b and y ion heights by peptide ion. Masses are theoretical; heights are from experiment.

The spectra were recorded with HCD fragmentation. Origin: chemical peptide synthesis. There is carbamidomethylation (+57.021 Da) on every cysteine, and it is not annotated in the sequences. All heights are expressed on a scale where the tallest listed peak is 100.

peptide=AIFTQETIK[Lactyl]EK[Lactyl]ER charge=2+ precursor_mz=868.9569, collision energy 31
175.119	100% = y1
185.128	20% = b2
304.162	19% = y2
332.197	32% = b3
433.245	9% = b4
504.278	13% = y3
524.288	9% = y7++
633.320	43% = y4
690.346	29% = b6
791.393	11% = b7
833.436	49% = y5
833.438	49% = y12++
904.477	5% = b8
946.520	15% = y6
1047.568	34% = y7
1176.611	47% = y8
1304.669	28% = y9
1405.717	13% = y10

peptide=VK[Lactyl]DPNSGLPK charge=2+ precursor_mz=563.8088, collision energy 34
147.113	6% = y1
244.166	47% = y2
300.192	26% = b2
356.703	5% = y7++
357.250	3% = y3
414.217	1% = y8++
414.271	4% = y4
415.219	21% = b3
501.303	7% = y5
512.271	1% = b4
514.275	6% = y9++
615.346	5% = y6
626.314	1% = b5
712.399	100% = y7
770.368	3% = b7
827.426	68% = y8
883.452	5% = b8
1027.542	18% = y9

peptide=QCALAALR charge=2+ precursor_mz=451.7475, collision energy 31
175.119	84% = y1
288.203	28% = y2
289.096	7% = b2
359.240	34% = y3
360.134	5% = b3
387.718	3% = y7++
430.277	100% = y4
473.218	3% = b4
543.361	42% = y5
614.398	86% = y6
774.429	18% = y7

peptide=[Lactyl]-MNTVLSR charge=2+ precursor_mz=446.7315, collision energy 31
175.119	35% = y1
204.069	31% = b1
237.655	1% = y4++
262.151	28% = y2
288.179	1% = y5++
318.112	15% = b2
375.235	100% = y3
419.159	16% = b3
474.303	48% = y4
518.228	5% = b4
575.351	38% = y5
631.312	2% = b5
689.394	48% = y6

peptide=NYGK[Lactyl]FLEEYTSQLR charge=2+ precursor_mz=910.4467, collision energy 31
175.119	86% = y1
278.114	71% = b2
288.203	31% = y2
335.135	9% = b3
416.262	16% = y3
503.294	16% = y4
535.251	19% = b4
604.341	31% = y5
659.304	7% = b10++
767.405	38% = y6
795.404	8% = b6
823.391	2% = b13++
896.447	50% = y7
1025.490	97% = y8
1053.489	5% = b8
1138.574	73% = y9
1285.642	100% = y10
1485.758	10% = y11
1542.780	23% = y12